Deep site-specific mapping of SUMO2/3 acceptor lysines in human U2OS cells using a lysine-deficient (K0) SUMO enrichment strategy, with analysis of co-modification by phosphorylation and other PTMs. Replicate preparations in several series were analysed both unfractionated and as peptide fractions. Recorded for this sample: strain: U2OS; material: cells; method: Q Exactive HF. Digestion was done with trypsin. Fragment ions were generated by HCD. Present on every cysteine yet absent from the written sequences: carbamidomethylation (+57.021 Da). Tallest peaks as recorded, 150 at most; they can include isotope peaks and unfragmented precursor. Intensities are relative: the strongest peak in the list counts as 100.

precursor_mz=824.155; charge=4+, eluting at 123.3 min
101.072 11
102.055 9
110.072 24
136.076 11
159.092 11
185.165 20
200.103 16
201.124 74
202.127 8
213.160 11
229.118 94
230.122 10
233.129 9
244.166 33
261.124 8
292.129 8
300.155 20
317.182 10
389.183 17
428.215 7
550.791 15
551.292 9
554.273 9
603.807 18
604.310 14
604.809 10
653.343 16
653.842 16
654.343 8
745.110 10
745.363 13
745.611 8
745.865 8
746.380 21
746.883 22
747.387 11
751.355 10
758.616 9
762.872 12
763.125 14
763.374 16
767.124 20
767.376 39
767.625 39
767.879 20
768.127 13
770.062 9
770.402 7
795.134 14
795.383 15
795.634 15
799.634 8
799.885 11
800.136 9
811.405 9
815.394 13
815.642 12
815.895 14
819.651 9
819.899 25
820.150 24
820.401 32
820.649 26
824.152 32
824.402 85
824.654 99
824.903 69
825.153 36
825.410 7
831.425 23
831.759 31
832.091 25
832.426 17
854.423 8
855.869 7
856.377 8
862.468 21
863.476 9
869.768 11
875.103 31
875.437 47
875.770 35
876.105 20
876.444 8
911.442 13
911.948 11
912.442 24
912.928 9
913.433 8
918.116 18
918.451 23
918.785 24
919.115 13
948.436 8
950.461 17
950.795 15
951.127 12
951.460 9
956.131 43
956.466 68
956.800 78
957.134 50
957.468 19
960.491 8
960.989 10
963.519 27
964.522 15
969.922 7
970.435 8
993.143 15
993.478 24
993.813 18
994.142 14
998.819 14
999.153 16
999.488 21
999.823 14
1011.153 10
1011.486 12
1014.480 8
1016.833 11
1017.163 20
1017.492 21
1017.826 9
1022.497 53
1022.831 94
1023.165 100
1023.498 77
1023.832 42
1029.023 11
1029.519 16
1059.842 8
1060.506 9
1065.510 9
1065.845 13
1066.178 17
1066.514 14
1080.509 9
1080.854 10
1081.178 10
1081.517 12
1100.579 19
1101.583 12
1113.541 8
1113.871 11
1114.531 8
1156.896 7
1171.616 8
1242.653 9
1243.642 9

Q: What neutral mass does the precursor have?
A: It is 3292.591 Da, since (m/z − 1.00728) × 4 gives that value.

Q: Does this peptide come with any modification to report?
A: None to report.

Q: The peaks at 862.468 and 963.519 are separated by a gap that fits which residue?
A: gap=101.051; residue=threonine (T); residue mass=101.048

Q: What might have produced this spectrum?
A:
* VEAQNEMGQHIHCYVAALAAHTTFLEQPK, 0.99

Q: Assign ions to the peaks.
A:
m/z 101.072: Q immonium
m/z 102.055: E immonium
m/z 110.072: H immonium
m/z 136.076: Y immonium
m/z 200.103: internal AQ
m/z 201.124: a2
m/z 202.127: a2 iso1
m/z 229.118: b2
m/z 230.122: b2 iso1
m/z 244.166: y2
m/z 300.155: b3
m/z 428.215: b4
m/z 550.791: y9++
m/z 551.292: y9++ iso1
m/z 767.124: y27++++
m/z 767.376: y27++++ iso1
m/z 767.625: y27++++ iso2
m/z 767.879: y27++++ iso3
m/z 819.651: precursor-H2O++++
m/z 819.899: precursor-NH3++++
m/z 820.150: precursor-NH3++++ iso1
m/z 820.401: precursor-NH3++++ iso2
m/z 820.649: precursor-NH3++++ iso3
m/z 824.152: precursor++++
m/z 824.402: precursor++++ iso1
m/z 824.654: precursor++++ iso2
m/z 824.903: precursor++++ iso3
m/z 831.425: y22+++
m/z 831.759: y22+++ iso1
m/z 832.091: y22+++ iso2
m/z 832.426: y22+++ iso3
m/z 862.468: y7
m/z 863.476: y7 iso1
m/z 875.103: y23+++
m/z 875.437: y23+++ iso1
m/z 875.770: y23+++ iso2
m/z 876.105: y23+++ iso3
m/z 918.116: y24+++
m/z 918.451: y24+++ iso1
m/z 918.785: y24+++ iso2
m/z 919.115: y24+++ iso3
m/z 956.131: y25+++
m/z 956.466: y25+++ iso1
m/z 956.800: y25+++ iso2
m/z 957.134: y25+++ iso3
m/z 960.491: y17++
m/z 960.989: y17++ iso1
m/z 963.519: y8
m/z 964.522: y8 iso1
m/z 998.819: y26+++
m/z 999.153: y26+++ iso1
m/z 999.488: y26+++ iso2
m/z 999.823: y26+++ iso3
m/z 1022.497: y27+++
m/z 1022.831: y27+++ iso1
m/z 1023.165: y27+++ iso2
m/z 1023.498: y27+++ iso3
m/z 1029.023: y18++
m/z 1029.519: y18++ iso1
m/z 1065.510: y28+++
m/z 1065.845: y28+++ iso1
m/z 1066.178: y28+++ iso2
m/z 1066.514: y28+++ iso3
m/z 1100.579: y9
m/z 1101.583: y9 iso1
m/z 1171.616: y10
m/z 1242.653: y11